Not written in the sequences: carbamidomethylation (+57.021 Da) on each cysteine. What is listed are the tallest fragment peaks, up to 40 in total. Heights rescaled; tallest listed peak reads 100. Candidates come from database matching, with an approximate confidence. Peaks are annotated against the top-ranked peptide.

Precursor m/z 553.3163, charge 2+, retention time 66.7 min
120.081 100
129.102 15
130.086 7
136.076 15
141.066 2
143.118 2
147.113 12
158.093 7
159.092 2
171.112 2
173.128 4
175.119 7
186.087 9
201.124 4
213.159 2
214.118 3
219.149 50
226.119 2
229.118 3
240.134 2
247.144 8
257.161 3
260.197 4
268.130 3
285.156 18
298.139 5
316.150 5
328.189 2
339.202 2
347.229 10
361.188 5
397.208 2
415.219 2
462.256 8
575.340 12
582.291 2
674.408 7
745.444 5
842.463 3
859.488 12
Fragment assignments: 120.081 -> immonium F | 219.149 -> a2 | 285.156 -> internal VNA | 129.102 -> y1-H2O | 147.113 -> y1 | 575.340 -> y5 | 859.488 -> y8 | 347.229 -> y3 | 186.087 -> internal NA | 462.256 -> y4 | 247.144 -> b2 | 158.093 -> internal NA-CO | 674.408 -> y6 | 130.086 -> y1-NH3 | 745.444 -> y7 | 316.150 -> internal LDS | 361.188 -> b3 | 298.139 -> internal LDS-H2O | 260.197 -> y2 | 201.124 -> internal SI | 173.128 -> internal SI-CO | 214.118 -> internal VN | 842.463 -> y8-NH3 | 229.118 -> internal LD | 143.118 -> internal AV-CO | 415.219 -> internal VLDS | 213.159 -> internal VL | 171.112 -> internal AV | 328.189 -> internal VLD
Interpretation: FVNAVLDSIK (high)
Mods: none
Elemental formula: C51H84N12O15
Error: +0.1 ppm
Share of listed intensity explained: 89%
Backbone bonds with an ion: 8 of 9
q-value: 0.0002
Organism: Treponema denticola
Order not shown by the fragments: F1-V2

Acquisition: The sample under study is from Treponema denticola ATCC 35405. Cleavage enzyme: trypsin. Instrument for these spectra: Q Exactive.